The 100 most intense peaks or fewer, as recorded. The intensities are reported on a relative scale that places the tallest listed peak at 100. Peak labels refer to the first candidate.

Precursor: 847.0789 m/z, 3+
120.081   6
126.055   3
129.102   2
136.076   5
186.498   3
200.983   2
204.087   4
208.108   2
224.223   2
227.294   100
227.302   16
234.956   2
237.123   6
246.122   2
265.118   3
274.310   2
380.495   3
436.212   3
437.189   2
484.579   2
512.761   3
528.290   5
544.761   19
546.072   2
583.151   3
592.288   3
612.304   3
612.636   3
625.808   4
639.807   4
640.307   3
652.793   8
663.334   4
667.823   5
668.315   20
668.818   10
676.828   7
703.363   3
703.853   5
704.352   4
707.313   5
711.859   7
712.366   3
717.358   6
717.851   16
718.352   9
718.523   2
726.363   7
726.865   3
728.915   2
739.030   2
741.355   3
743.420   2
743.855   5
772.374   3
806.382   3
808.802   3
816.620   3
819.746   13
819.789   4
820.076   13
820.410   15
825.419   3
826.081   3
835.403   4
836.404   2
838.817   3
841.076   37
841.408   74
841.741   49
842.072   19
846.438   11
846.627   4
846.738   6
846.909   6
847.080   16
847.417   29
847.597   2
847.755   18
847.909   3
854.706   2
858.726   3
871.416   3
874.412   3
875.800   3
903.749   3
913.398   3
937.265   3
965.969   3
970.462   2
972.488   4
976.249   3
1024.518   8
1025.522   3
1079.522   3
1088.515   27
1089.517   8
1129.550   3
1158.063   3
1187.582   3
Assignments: 592.288 y(6) | 707.313 y(7) +D | 806.382 y(8) +V | 1088.515 y(11) +PGQ | 544.761 y(11)++ | 1187.582 y(12) +V | 972.488 b(8) | 676.828 b(11)++ +WHG | 726.363 b(12)++ +V | 528.290 y(6)-CH4SO | 1024.518 y(11)-CH4SO | 512.761 y(11)-CH4SO++ | 208.108 b(2)-H2O | 639.807 b(10)-NH3++ | 667.823 b(11)-H2O++ | 668.315 b(11)-NH3++ | 717.358 b(12)-H2O++ | 717.851 b(12)-NH3++ | 965.969 b(17)-NH3++ | 841.076 precursor-H2O+++ | 841.408 precursor-NH3+++ | 847.080 precursor+++ | 120.081 immonium F | 640.307 b(10)-NH3++ isotope | 668.818 b(11)-NH3++ isotope | 718.352 b(12)-NH3++ isotope | 726.865 b(12)++ isotope | 841.741 precursor-NH3+++ isotope | 842.072 precursor-NH3+++ 2nd isotope | 847.417 precursor+++ isotope | 847.755 precursor+++ 2nd isotope | 1025.522 y(11)-CH4SO isotope | 1089.517 y(11) isotope
Leading candidate: QPQFISRDWHGVPGQVDAAM(ox)AGR (confidence 90%)
Molecular formula: C110H167N35O33S; Monoisotopic mass: 2538.2186 Da; Matched intensity: 54%; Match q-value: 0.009; Neutral mass: 2538.215 Da; Stretches of unproven order: Q1-D8, W9-G11, P13-Q15, A18-R23

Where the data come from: This sample is of Homo sapiens origin. Cleaved with trypsin. Note that the data were acquired on Orbitrap Exploris 480 with HCD fragmentation.